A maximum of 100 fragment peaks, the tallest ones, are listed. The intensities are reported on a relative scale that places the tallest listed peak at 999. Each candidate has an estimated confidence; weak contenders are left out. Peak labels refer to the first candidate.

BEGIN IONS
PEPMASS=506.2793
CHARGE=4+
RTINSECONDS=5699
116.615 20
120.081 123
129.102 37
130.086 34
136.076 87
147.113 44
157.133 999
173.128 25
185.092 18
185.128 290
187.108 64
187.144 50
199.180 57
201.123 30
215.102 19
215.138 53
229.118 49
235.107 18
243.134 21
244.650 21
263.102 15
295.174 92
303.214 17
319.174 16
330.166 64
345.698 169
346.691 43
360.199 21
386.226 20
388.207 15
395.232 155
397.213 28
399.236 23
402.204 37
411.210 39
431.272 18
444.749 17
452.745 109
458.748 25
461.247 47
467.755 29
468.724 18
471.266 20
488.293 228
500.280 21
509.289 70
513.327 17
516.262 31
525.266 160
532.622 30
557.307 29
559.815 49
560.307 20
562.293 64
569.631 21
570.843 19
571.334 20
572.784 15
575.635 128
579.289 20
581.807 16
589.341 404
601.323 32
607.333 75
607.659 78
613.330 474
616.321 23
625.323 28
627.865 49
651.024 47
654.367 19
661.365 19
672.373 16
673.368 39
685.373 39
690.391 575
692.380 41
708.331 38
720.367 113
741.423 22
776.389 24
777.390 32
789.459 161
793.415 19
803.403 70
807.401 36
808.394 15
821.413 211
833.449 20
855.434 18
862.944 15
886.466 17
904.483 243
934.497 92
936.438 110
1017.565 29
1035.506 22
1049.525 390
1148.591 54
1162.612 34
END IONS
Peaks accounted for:
147.113,y1
303.214,y2
431.272,y3
488.293,y4
244.650,y4 2+
589.341,y5
295.174,y5 2+
690.391,y6
345.698,y6 2+
789.459,y7
395.232,y7 2+
1017.565,y9
509.289,y9 2+
532.622,y14 3+
862.944,y15 2+
575.635,y15 3+
613.330,y16 3+
651.024,y17 3+
185.128,b2
741.423,b7
904.483,b8
452.745,b8 2+
559.815,b10 2+
129.102,y1-H2O
130.086,y1-NH3
471.266,y4-NH3
571.334,y5-H2O
672.373,y6-H2O
673.368,y6-NH3
386.226,y7-H2O 2+
500.280,y9-H2O 2+
157.133,a2
173.128,int VT-CO
187.108,int DV-CO
187.144,int TL-CO
201.123,int VT
215.102,int DV
215.138,int TL
229.118,int LD
243.134,int LE
330.166,int TLD
399.236,int LER
136.076,imm(Y)
Potential peptides:
- ALLERTGYTLDVTTGQRK | 0.99
Mods: none
Elemental formula: C87H148N26O29
Calculated monoisotopic mass: 2021.0906 Da
Explained intensity: 65%
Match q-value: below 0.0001
Order taken from the database: R5-G7

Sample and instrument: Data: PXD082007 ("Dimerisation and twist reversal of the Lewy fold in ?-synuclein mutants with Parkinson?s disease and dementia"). The specimen is from Homo sapiens. Conditions of this sample: material: brain; extract: sarkosyl-insoluble fraction; clinical group: Parkinson's disease; method: label-free LC-MS/MS, Q Exactive Plus. The digestion used trypsin. Method used for fragmentation: HCD.